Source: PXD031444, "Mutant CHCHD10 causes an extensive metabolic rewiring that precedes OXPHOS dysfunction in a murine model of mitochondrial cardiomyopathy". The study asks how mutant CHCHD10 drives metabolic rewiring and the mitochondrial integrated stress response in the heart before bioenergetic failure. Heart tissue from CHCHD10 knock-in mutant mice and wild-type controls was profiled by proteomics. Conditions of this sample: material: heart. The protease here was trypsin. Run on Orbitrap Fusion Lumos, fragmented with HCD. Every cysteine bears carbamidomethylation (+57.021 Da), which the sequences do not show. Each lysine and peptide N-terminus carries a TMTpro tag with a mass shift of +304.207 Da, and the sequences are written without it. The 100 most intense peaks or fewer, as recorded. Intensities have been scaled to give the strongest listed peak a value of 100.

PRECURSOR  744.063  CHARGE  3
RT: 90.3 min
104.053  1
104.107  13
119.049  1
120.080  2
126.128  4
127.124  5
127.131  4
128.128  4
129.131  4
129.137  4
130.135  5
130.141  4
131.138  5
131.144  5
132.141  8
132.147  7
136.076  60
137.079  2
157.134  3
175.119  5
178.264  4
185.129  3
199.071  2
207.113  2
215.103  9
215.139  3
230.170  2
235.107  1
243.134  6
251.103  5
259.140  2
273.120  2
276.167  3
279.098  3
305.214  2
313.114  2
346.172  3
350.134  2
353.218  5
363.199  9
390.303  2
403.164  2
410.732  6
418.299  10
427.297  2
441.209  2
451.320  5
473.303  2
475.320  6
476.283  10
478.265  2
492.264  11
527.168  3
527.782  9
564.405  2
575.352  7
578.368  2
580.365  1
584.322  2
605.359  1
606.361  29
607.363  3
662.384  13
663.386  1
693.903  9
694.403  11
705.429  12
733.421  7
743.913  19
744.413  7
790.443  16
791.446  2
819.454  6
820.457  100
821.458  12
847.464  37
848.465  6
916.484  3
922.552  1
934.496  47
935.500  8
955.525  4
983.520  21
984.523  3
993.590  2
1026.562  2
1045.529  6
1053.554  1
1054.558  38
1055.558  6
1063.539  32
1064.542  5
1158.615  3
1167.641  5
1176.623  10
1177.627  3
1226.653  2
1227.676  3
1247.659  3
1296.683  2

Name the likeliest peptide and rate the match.
IGMVDYALESGGASVISTR
Confidence in the match: very strong, 99%
Lower-ranked matches: none in contention

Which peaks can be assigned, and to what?
* 175.119 = y1
* 276.167 = y2
* 363.199 = y3
* 476.283 = y4
* 575.352 = y5
* 662.384 = y6
* 733.421 = y7
* 790.443 = y8
* 847.464 = y9
* 934.496 = y10
* 1063.539 = y11
* 1176.623 = y12
* 1247.659 = y13
* 418.299 = b1
* 475.320 = b2
* 606.361 = b3
* 705.429 = b4
* 820.457 = b5
* 983.520 = b6
* 1054.558 = b7
* 1167.641 = b8
* 1296.683 = b9
* 259.140 = y2-NH3
* 346.172 = y3-NH3
* 916.484 = y10-H2O
* 1045.529 = y11-H2O
* 1158.615 = y12-H2O
* 390.303 = a1
* 578.368 = a3
* 955.525 = a6
* 1026.562 = a7
* 157.134 = internal-AL-CO
* 185.129 = internal-AL
* 207.113 = internal-YA-CO
* 215.103 = internal-VD
* 215.139 = internal-LE-CO
* 235.107 = internal-YA
* 243.134 = internal-LE
* 251.103 = internal-DY-CO
* 273.120 = internal-SGGA
* 279.098 = internal-DY
* 350.134 = internal-DYA
* 403.164 = internal-GMVD
* 104.053 = imm(M)
* 136.076 = imm(Y)
* 305.214 = intact tag
* 126.128 = reporter
* 127.124 = reporter
* 127.131 = reporter
* 128.128 = reporter
* 129.131 = reporter
* 129.137 = reporter
* 130.135 = reporter
* 130.141 = reporter
* 131.138 = reporter
* 131.144 = reporter
* 132.141 = reporter
* 132.147 = reporter
* 137.079 = imm(Y) iso1
* 607.363 = b3 iso1
* 663.386 = y6 iso1
* 791.446 = y8 iso1
* 821.458 = b5 iso1
* 848.465 = y9 iso1
* 935.500 = y10 iso1
* 984.523 = b6 iso1
* 1055.558 = b7 iso1
* 1064.542 = y11 iso1
* 1177.627 = y12 iso1

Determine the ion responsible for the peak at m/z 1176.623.
The identity of the m/z 1176.623 peak is y12: the last 12 residues (LESGGASVISTR), charge 1+.

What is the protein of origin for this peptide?
SUN domain-containing protein 2 (Sun2, Q8BJS4), residues 558 to 576 (other genes whose proteins hold it: 1).

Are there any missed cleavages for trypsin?
No site was missed.